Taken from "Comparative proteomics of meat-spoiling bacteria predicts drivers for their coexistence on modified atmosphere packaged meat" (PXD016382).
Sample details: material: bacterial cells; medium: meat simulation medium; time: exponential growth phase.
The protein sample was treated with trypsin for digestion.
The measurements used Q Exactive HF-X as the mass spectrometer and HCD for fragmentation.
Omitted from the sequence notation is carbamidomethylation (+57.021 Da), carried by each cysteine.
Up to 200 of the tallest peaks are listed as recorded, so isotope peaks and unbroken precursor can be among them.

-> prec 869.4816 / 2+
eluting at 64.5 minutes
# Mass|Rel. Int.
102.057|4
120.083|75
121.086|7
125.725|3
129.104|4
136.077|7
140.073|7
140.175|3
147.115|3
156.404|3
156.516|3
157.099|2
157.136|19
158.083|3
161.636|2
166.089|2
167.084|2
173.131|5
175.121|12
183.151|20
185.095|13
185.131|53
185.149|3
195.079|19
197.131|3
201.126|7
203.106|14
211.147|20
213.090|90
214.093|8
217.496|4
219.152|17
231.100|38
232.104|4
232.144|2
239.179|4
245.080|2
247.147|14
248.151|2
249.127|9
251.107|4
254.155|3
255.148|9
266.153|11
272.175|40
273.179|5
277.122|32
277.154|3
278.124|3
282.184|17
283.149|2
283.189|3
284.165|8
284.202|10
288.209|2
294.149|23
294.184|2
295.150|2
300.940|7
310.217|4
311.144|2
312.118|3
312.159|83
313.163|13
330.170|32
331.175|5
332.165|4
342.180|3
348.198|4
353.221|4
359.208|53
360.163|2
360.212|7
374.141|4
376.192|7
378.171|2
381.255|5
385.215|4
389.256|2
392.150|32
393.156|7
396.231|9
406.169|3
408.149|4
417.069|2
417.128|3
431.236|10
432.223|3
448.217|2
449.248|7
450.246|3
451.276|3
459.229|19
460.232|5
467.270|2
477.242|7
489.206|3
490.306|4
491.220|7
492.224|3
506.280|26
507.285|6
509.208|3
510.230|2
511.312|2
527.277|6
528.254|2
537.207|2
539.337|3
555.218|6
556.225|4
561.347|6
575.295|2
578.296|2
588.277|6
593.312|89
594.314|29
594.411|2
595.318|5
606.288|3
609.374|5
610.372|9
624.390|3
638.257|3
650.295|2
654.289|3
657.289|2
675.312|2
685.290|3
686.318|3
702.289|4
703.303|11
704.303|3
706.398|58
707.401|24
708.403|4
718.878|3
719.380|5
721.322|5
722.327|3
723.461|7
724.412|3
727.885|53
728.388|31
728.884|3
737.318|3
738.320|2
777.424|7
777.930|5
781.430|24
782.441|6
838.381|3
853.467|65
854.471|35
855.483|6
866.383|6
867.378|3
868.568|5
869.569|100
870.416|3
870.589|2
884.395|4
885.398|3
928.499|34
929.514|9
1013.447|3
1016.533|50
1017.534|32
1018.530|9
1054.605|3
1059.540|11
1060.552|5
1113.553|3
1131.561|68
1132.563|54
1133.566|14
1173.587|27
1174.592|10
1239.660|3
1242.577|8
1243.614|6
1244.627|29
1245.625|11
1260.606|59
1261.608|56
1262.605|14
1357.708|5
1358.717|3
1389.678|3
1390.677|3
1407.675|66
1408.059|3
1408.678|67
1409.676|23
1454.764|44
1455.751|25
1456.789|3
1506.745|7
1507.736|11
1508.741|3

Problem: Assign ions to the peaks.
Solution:
175.121  y1
288.209  y2
389.256  y3
490.306  y4
561.347  y5
724.412  y6
781.430  y7
928.499  y8
1059.540  y9
1173.587  y10
1244.627  y11
1357.708  y12
1454.764  y13
727.885  y13^2
777.424  y14^2
185.131  b2
284.202  b3
381.255  b4
706.398  y6-18
578.296  y10-18^2
718.878  y13-18^2
719.380  y13-17^2
157.136  a2
282.184  PLA internal
310.217  IVP internal
396.231  PLAN internal
120.083  Imm-F
136.077  Imm-Y
121.086  Imm-F isotope
283.189  PLA internal isotope
707.401  y6-18 isotope
708.403  y6-18 2nd isotope
728.388  y13^2 isotope
728.884  y13^2 2nd isotope
777.930  y14^2 isotope
1060.552  y9 isotope
1174.592  y10 isotope
1245.625  y11 isotope
1358.717  y12 isotope

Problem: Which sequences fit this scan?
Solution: AIVPLANMFGYATTLR
Assignment confidence: 99%
Next best: none